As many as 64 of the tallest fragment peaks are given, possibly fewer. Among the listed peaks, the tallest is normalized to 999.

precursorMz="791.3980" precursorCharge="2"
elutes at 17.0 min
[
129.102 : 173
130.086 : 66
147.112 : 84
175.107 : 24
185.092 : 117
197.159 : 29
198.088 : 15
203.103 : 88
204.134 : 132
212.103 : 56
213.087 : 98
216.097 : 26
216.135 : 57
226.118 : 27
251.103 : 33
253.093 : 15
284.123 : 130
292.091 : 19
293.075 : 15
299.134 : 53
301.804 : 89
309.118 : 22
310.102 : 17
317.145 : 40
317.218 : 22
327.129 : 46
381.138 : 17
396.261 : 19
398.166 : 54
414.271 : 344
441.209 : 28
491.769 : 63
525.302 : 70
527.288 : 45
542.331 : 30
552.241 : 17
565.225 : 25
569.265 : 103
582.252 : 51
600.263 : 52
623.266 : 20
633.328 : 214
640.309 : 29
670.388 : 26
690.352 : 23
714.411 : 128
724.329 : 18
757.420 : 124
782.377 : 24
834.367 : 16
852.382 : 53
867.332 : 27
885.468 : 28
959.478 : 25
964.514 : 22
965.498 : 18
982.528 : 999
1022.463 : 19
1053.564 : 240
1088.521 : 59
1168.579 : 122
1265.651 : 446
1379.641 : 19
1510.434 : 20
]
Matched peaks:
129.102 y1-18
130.086 y1-17
147.112 y1
175.107 a2
185.092 b2-18
198.088 internal TN-18
203.103 b2
204.134 y2
212.103 internal NP
213.087 internal PD
216.097 internal TN
226.118 internal PQ
284.123 internal PDA
299.134 b3-18
317.145 b3
317.218 y3
327.129 internal NPD
396.261 y4-18
398.166 internal NPDA
414.271 y4
441.209 internal PQSQ
491.769 y9^2
525.302 y5-17
527.288 y10^2
542.331 y5
569.265 internal PQSQQ
582.252 b6-18
600.263 b6
633.328 y12^2
670.388 y6
690.352 y13^2
757.420 y7
964.514 y9-18
965.498 y9-17
982.528 y9
1022.463 b10-18
1053.564 y10
1265.651 y12
Peptide call: TTNPDAPQSQQPLGK
Posterior probability: 99%
Formula: C66H108N20O25
Monoisotopic mass: 1580.7794 Da
Error: +1.3 ppm
Matched intensity: 82%
Backbone bonds with an ion: 11 of 14
Protein: Carboxypeptidase (SMACR_06613, A0A8S8ZLP6)
Residues: 536-550
Species: Sordaria macrospora
Specificity: one end was not made by the enzyme

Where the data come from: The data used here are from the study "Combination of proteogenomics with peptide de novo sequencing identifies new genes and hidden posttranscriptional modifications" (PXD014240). The sample comes from Sordaria macrospora. Sample conditions: strain: R19027 (wild type); genotype: wild type; genome: PRJNA391581; material: mycelium; time: 7 days; medium: BMM liquid medium; method: trypsin digestion, pH 8. Cleavage enzyme: trypsin.